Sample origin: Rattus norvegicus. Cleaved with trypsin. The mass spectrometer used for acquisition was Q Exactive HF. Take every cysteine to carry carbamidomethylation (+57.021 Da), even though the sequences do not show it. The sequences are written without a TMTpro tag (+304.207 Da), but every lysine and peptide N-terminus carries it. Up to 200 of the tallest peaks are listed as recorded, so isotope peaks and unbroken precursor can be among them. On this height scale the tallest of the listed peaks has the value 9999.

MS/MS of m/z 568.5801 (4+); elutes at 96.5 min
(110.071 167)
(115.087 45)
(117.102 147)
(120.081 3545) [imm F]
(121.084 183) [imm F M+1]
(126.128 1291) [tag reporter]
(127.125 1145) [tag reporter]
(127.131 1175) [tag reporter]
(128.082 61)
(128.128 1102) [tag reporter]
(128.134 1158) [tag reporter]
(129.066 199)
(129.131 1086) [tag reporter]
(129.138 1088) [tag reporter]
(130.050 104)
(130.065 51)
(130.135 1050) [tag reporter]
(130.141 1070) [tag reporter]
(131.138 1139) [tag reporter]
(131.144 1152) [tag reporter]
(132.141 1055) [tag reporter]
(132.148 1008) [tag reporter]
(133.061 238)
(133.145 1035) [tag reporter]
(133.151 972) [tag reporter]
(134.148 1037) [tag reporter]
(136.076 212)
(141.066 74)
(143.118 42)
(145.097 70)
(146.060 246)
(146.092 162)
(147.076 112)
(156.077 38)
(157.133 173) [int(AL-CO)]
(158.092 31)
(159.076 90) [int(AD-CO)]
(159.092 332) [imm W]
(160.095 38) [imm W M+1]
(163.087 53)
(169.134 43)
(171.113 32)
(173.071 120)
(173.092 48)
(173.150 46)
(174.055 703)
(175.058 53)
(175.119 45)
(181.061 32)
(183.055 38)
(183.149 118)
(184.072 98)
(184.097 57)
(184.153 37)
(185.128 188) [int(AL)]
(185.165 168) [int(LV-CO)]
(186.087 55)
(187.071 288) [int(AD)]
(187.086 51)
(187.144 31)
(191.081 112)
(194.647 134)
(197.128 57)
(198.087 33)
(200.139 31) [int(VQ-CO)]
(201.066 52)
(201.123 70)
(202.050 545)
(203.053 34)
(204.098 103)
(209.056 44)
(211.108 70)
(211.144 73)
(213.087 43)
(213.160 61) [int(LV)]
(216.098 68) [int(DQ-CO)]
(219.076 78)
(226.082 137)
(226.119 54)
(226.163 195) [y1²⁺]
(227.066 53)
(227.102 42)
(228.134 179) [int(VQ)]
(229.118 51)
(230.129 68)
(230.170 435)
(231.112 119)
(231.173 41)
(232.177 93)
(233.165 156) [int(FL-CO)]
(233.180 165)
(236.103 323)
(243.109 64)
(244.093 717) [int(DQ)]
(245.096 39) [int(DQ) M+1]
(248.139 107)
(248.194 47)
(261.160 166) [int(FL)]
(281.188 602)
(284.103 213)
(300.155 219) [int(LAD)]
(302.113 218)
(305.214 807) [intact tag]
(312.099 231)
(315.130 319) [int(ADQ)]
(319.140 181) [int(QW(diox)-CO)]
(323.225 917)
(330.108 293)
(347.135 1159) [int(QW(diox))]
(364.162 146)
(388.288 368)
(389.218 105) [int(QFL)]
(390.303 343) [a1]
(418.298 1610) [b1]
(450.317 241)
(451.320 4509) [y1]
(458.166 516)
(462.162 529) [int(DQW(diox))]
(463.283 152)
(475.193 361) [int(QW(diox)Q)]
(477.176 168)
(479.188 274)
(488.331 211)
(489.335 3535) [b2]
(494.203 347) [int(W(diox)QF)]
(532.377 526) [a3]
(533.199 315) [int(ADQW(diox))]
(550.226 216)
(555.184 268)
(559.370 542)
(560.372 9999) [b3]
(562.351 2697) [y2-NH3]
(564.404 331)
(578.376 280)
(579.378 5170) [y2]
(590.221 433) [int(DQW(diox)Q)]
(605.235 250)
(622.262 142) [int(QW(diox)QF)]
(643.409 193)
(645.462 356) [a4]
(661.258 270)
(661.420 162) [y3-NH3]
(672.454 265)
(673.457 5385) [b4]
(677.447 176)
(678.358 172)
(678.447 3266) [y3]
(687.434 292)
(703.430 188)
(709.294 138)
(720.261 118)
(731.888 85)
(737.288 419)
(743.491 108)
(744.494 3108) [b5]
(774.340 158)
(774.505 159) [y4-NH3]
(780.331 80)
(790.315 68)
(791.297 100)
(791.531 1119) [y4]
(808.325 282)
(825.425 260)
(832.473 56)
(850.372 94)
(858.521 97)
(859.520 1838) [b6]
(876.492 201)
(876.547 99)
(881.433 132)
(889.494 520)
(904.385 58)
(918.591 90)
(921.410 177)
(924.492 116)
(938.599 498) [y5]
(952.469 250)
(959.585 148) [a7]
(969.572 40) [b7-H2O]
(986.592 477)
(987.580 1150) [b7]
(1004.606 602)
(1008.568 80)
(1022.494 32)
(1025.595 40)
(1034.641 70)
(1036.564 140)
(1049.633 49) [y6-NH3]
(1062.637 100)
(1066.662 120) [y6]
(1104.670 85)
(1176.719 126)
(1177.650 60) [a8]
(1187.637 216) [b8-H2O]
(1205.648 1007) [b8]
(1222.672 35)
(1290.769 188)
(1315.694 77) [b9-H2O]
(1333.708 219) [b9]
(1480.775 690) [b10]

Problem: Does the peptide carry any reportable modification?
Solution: Yes, it bears dioxidation on W8.

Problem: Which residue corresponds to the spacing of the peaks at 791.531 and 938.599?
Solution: For a gap of 147.068, the match is phenylalanine (F), with residue mass 147.068.

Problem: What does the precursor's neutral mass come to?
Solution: 2270.291 Da [(m/z − 1.00728) × 4].

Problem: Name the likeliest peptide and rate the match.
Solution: LAALADQW(diox)QFLVQK (very likely)